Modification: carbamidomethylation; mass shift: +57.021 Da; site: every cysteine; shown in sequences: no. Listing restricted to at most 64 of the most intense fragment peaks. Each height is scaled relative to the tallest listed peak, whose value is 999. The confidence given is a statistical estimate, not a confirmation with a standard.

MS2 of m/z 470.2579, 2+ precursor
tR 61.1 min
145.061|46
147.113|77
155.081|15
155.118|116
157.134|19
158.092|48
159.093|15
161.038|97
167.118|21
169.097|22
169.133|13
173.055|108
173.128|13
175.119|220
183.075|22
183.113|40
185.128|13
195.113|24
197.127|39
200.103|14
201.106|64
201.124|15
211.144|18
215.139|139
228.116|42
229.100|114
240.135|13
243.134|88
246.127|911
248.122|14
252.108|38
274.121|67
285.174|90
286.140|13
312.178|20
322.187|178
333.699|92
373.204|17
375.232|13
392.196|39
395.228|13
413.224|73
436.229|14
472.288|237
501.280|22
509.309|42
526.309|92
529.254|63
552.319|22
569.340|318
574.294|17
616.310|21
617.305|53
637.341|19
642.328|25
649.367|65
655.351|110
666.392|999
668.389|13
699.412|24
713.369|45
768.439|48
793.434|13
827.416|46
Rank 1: CLPPPSIR [firm]
Molecular formula: C41H70N12O11S
Calculated mass: 938.5008 Da
Intensity explained: 60%
Cleavages seen: 5 of 7
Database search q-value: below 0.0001
Protein match: Serine palmitoyltransferase 1 (SPTLC1, O15269)
Position in protein: 438-445
Taxon: Homo sapiens
Measured neutral mass: 938.501 Da
Order not shown by the fragments: C1-L2, S6-I7
Annotated peaks:
145.061|46 <unknown>
147.113|77 <unknown>
155.081|15 <unknown>
155.118|116 <unknown>
157.134|19 <unknown>
158.092|48 <y1-NH3>
159.093|15 <unknown>
161.038|97 <unknown>
167.118|21 <int(PP-CO)>
169.097|22 <unknown>
169.133|13 <unknown>
173.055|108 <unknown>
173.128|13 <int(SI-CO)>
175.119|220 <y1>
183.075|22 <unknown>
183.113|40 <int(SI-H2O)>
185.128|13 <unknown>
195.113|24 <int(PP)>
197.127|39 <unknown>
200.103|14 <unknown>
201.106|64 <unknown>
201.124|15 <int(SI)>
211.144|18 <int(LP)>
215.139|139 <unknown>
228.116|42 <unknown>
229.100|114 <unknown>
240.135|13 <unknown>
243.134|88 <unknown>
246.127|911 <a2>
248.122|14 <unknown>
252.108|38 <unknown>
274.121|67 <b2>
285.174|90 <y5^2>
286.140|13 <unknown>
312.178|20 <unknown>
322.187|178 <unknown>
333.699|92 <y6^2>
373.204|17 <unknown>
375.232|13 <y3>
392.196|39 <unknown>
395.228|13 <int(PPSI)>
413.224|73 <unknown>
436.229|14 <unknown>
472.288|237 <y4>
501.280|22 <unknown>
509.309|42 <unknown>
526.309|92 <unknown>
529.254|63 <unknown>
552.319|22 <y5-NH3>
569.340|318 <y5>
574.294|17 <unknown>
616.310|21 <unknown>
617.305|53 <unknown>
637.341|19 <unknown>
642.328|25 <unknown>
649.367|65 <y6-NH3>
655.351|110 <unknown>
666.392|999 <y6>
668.389|13 <unknown>
699.412|24 <unknown>
713.369|45 <unknown>
768.439|48 <unknown>
793.434|13 <unknown>
827.416|46 <unknown>

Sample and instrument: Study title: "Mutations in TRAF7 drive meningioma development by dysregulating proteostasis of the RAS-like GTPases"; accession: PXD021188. Sample: Homo sapiens. Tryptic digests of meningeal cells; about 3 µg peptides on an Ultimate 3000 RSLCnano with in-house C18 column and 140 min gradient, coupled to a Q Exactive HF; data-dependent top-16 acquisition, positive mode, HCD. Recorded for this sample: material: primary meningeal cells; extract: tryptic digest, total proteome. The proteins underwent trypsin digestion. Recorded on Q Exactive HF.